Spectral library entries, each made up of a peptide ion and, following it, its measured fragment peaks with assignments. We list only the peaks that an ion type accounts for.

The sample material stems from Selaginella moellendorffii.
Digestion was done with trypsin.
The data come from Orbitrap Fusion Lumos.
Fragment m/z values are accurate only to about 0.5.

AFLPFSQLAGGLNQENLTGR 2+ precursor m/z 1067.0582
```
689.57 | 5% (y6+)
791.53 | 5% (b7+)
817.67 | 5% (y7+)
901.84 | 100% (y17++)
904.74 | 9% (b8+)
931.72 | 20% (y8+)
932.71 | 6% (y8+ 13C)
958.14 | 26% (y18++)
958.80 | 11% (b9-NH3+)
975.77 | 16% (b9+)
976.84 | 4% (b9+ 13C)
1032.80 | 8% (b10+)
1033.97 | 4% (b10+ 13C)
1044.89 | 11% (y9+)
1045.88 | 6% (y9+ 13C)
1101.83 | 15% (y10+)
1158.84 | 47% (y11+)
1159.89 | 14% (y11+ 13C)
1202.95 | 10% (b12+)
1229.94 | 31% (y12+)
1230.92 | 12% (y12+ 13C)
1300.05 | 4% (b13-NH3+)
1343.02 | 13% (y13+)
1471.13 | 7% (y14+)
1558.11 | 7% (y15+)
1574.19 | 4% (b15+)
1801.26 | 6% (b17+)
1802.22 | 8% (y17+)
```
Probability: 99%

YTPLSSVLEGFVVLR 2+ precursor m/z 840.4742
```
633.68 | 12% (y5+)
690.69 | 21% (y6+)
708.74 | 100% (y13++)
730.52 | 10% (b7-H2O+)
819.67 | 24% (y7+)
820.83 | 15% (y7+ 13C)
932.82 | 28% (y8+)
990.77 | 15% (b9+)
991.75 | 8% (b9+ 13C)
1118.85 | 14% (y10+)
1205.89 | 9% (y11+)
1416.09 | 6% (y13+)
```
Probability: 99%

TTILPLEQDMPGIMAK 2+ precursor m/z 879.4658
```
298.26 | 9% (b3-H2O+)
349.30 | 5% (y3+)
429.36 | 10% (b4+)
616.55 | 28% (y6+)
617.51 | 11% (y6+ 13C)
665.54 | 46% (y12++)
722.34 | 44% (y13++)
747.60 | 9% (y7+)
768.69 | 6% (b7+)
778.86 | 10% (y14++)
862.68 | 20% (y8+)
863.59 | 7% (y8+ 13C)
870.85 | 8% (precursor-H2O++)
990.73 | 14% (y9+)
1011.84 | 7% (b9+)
1119.83 | 10% (y10+)
1124.86 | 6% (b10-H2O+)
1142.92 | 16% (b10+)
1143.81 | 10% (b10+ 13C)
1329.94 | 100% (y12+)
1330.94 | 94% (y12+ 13C)
1409.98 | 12% (b13+)
1411.02 | 11% (b13+ 13C)
1541.10 | 5% (b14+)
```
Probability: 99%